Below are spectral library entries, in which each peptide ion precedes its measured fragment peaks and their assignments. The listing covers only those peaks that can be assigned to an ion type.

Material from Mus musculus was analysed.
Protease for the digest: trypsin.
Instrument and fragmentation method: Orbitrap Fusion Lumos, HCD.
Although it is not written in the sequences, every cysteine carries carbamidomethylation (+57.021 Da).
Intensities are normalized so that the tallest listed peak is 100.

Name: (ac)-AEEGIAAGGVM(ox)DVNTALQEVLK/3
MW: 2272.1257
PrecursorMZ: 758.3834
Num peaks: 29
129.101 6 y1-H2O
147.112 9 y1
214.117 7 int VN
241.081 12 int EE-H2O
243.097 29 b2
257.123 6 int AAGG
259.092 21 int EE
260.196 11 y2
263.069 9 int M(ox)D
285.154 6 int AGGV
298.103 10 int EEG-H2O
316.113 25 int EEG
359.265 8 y3
361.154 7 int GGVM(ox)
362.139 8 int VM(ox)D
372.140 39 b3
411.152 8 b4-H2O
429.162 100 b4
476.181 10 int M(ox)DVN
488.308 13 y4
542.246 35 b5
613.284 26 b6
616.367 13 y5
729.450 19 y6
800.490 23 y7
901.537 19 y8
1015.582 48 y9
1114.652 6 y10
1229.672 12 y11
ID confidence: 99%